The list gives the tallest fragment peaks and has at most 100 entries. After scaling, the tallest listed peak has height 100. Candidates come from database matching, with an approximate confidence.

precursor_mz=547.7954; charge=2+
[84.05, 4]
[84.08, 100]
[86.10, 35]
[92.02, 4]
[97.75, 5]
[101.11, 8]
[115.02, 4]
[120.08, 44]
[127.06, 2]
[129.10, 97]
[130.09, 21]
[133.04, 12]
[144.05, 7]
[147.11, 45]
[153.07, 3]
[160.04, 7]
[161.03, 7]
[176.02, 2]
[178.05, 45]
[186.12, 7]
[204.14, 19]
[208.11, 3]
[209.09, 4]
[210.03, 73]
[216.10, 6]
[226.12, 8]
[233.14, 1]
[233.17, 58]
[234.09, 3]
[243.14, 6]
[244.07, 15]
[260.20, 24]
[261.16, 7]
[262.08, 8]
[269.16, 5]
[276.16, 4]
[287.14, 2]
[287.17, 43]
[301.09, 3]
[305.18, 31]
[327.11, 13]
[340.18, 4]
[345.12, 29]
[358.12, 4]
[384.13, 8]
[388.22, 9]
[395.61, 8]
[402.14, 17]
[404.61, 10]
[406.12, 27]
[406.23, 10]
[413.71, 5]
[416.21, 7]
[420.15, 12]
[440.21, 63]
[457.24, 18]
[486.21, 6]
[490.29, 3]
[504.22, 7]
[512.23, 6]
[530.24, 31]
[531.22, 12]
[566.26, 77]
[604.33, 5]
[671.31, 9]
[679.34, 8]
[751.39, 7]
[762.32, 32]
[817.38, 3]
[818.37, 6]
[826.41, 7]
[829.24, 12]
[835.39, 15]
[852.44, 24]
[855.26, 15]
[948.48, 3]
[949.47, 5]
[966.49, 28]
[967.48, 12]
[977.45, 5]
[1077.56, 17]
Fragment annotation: y1 +K = 147.11 | y2 +I = 260.20 | y4 +TE = 490.29 | y5 +N = 604.33 | y6 +F = 751.39 | y7 +T = 852.44 | y8 +N = 966.49 | b2 +KN = 243.14 | b7 = 835.39 | b8 +I = 948.48 | y1-H2O = 129.10 | y1-NH3 = 130.09 | y8-NH3 = 949.47 | b2-NH3 = 226.12 | b7-H2O = 817.38 | b7-NH3 = 818.37 | a1 = 101.11 | imm(E-H2O) = 84.05 | imm(K-NH3) = 84.08 | imm(L/I) = 86.10 | imm(F) = 120.08
ID: KNTFNTEIK [near certain]
Molecular formula: C48H79N13O16
Monoisotopic mass: 1093.5768 Da
Precursor mass error: -0.5 ppm
Explained intensity: 36%
Species: Flavobacterium johnsoniae
Measured neutral mass: 1093.576 Da

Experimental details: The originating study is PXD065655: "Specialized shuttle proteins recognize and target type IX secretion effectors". Source organism: Flavobacterium johnsoniae. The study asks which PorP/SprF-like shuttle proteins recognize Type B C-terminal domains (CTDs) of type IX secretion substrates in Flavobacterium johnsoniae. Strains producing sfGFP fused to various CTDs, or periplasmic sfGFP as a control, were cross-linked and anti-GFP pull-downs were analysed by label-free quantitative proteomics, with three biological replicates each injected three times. Experimental condition: strain: CJ1827 (streptomycin-resistant derivative of ATCC 17061); material: cell lysate; medium: Casitone Yeast Extract (CYE); extract: anti-GFP co-immunoprecipitation after DSSO cross-linking. Protein cleavage by trypsin. Acquisition was done on Q Exactive Plus. Multiply charged fragments may be listed at their singly charged m/z, since the data were charge-deconvoluted.